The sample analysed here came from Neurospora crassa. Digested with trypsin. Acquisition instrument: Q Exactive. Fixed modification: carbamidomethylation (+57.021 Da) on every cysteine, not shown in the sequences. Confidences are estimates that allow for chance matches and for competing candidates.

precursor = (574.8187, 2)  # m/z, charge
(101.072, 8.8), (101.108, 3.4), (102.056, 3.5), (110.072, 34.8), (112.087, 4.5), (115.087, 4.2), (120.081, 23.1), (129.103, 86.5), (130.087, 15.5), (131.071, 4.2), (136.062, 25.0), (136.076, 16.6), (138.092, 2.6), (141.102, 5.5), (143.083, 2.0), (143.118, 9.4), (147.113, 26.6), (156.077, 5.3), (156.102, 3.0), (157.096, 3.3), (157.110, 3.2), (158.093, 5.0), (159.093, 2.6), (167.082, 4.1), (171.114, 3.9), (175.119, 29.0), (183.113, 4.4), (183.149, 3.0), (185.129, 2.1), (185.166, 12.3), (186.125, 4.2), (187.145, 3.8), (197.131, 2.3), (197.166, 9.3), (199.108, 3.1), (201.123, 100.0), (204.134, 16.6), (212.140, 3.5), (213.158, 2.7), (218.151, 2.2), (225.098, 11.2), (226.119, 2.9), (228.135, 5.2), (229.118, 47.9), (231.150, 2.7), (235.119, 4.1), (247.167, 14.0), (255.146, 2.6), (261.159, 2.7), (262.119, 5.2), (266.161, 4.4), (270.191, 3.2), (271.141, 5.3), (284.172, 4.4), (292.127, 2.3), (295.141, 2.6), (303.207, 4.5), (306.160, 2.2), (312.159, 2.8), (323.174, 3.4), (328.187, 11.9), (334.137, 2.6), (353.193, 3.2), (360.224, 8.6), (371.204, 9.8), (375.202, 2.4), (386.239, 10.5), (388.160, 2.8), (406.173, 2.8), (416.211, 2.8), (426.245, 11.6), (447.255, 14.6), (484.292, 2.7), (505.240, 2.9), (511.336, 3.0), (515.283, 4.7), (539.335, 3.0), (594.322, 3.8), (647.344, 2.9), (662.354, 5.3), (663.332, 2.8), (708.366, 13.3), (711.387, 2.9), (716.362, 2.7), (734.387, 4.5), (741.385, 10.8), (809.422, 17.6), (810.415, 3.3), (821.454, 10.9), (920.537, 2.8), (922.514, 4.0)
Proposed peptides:
1) DIVLNFSGVGK, secure, 99%
Mods: none
Molecular formula: C52H85N13O16
Monoisotopic mass: 1147.6237 Da
Explained intensity: 48%
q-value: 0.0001
Protein match: ATP synthase subunit gamma (NCU09119, Q7S2M9)
Protein positions: 148-158
Taxon: Neurospora crassa
Order not shown by the fragments: D1-I2
Peak annotations: 147.113 is y1, 204.134 is y2, 303.207 is y3, 360.224 is y4, 447.255 is y5, 594.322 is y6, 708.366 is y7, 821.454 is y8, 229.118 is b2, 328.187 is b3, 129.103 is y1-H2O, 130.087 is y1-NH3, 186.125 is y2-H2O, 201.123 is a2, 292.127 is FSG internal, 375.202 is LNF internal, 406.173 is NFSG internal, 101.108 is Imm-K, 120.081 is Imm-F